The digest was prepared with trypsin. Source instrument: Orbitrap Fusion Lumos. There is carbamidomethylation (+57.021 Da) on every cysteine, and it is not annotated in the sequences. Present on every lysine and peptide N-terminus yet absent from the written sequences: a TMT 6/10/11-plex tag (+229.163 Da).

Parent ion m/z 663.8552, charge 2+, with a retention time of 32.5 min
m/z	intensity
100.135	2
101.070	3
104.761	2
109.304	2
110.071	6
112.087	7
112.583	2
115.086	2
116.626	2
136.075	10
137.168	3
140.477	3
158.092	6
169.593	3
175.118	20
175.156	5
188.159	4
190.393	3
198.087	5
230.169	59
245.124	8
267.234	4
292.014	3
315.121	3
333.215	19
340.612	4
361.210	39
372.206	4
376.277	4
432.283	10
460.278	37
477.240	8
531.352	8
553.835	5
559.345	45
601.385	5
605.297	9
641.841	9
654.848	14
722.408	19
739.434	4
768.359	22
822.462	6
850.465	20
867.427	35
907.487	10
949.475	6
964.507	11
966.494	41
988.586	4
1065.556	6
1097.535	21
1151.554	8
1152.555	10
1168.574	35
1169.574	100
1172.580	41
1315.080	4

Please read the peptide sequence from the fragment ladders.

Charge 2+ and m/z 663.8552 put the neutral mass of the precursor at 1325.696 Da.

y series, C-terminal residue first, counted from water plus a proton (19.018):
y1 175.118: +156.100 = R
y ion 477.240: +302.122 = an unresolved gap
y ion 605.297: +128.057 = Q
y ion 768.359: +163.062 = Y
y ion 867.427: +99.068 = V
y ion 966.494: +99.067 = V
What remains between the final y ion and the whole peptide (MH+)? 360.21 = M with the terminal +229.16

b fragments, read from the N-terminus, starting with one proton (1.007):
b1 361.210: +360.203 = M with the terminal +229.16
b2 460.278: +99.068 = V
b3 559.345: +99.067 = V
b4 722.408: +163.063 = Y
b5 850.465: +128.057 = Q
b6 907.487: +57.022 = G
b7 964.507: +57.020 = G
b8 1065.556: +101.049 = T
From the end of the b ladder to the whole peptide (MH+, less water): 243.14 = perhaps R + S (order unknown)

Across the two ladders, b 1065.556 to the complement of y 175.118: 87.04 = S

For the matched peptide, MVVYQGGTSR, the calculated mass is 1325.696 Da.

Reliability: 0.99
Matched peaks:
ion	m/z
immonium Q	101.070
immonium R-NH3	112.087
immonium Y	136.075
y1-NH3	158.092
y1	175.118
whole tag	230.169
y2-NH3	245.124
a1	333.215
b1	361.210
a2	432.283
b2	460.278
y5	477.240
a3	531.352
b3	559.345
y6	605.297
precursor-H2O(2+)	654.848
b4	722.408
y7	768.359
b5	850.465
y8	867.427
b6	907.487
y9-NH3	949.475
b7	964.507
y9	966.494
b8	1065.556